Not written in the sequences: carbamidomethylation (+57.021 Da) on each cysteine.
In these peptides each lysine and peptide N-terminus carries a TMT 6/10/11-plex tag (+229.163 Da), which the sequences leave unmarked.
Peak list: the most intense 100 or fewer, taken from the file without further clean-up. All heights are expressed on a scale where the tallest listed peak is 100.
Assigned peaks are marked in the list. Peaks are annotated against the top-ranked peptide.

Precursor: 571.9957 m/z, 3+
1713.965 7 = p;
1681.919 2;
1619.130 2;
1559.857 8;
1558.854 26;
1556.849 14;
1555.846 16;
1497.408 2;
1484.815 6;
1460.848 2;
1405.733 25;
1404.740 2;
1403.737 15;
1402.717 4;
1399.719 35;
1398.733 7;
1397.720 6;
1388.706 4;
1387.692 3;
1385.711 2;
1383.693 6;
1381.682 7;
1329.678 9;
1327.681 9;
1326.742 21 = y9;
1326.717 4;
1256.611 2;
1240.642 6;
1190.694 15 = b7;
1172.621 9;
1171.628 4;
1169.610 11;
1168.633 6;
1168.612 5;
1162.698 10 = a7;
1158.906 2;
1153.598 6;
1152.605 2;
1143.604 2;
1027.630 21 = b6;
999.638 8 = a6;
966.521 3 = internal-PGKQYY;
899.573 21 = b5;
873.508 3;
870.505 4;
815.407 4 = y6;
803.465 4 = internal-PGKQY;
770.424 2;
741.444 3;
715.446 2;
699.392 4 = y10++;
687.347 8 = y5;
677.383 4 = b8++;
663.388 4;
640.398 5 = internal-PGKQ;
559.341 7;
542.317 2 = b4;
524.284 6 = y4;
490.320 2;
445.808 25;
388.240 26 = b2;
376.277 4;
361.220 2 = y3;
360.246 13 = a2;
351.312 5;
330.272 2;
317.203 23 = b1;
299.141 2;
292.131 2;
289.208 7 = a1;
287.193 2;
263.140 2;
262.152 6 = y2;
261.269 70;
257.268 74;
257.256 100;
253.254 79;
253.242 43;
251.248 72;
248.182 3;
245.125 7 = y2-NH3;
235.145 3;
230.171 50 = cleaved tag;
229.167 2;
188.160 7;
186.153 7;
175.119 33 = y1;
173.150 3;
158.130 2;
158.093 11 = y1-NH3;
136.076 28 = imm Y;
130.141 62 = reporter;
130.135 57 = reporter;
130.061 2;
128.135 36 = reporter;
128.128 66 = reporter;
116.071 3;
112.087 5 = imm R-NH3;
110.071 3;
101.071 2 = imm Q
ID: SAPGKQYYVSR
P(correct): 99%
PTMs: only the fixed ones | Elemental formula: C72[13C]8H126N18[15N]2O21 | Bond coverage: 9 of 10 | Taxon: Mytilus galloprovincialis | Observed mass: 1712.965 Da

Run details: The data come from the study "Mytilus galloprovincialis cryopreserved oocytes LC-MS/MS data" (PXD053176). Sample origin: Mytilus galloprovincialis. The peptides result from digestion with trypsin. MS used: LTQ Orbitrap Elite.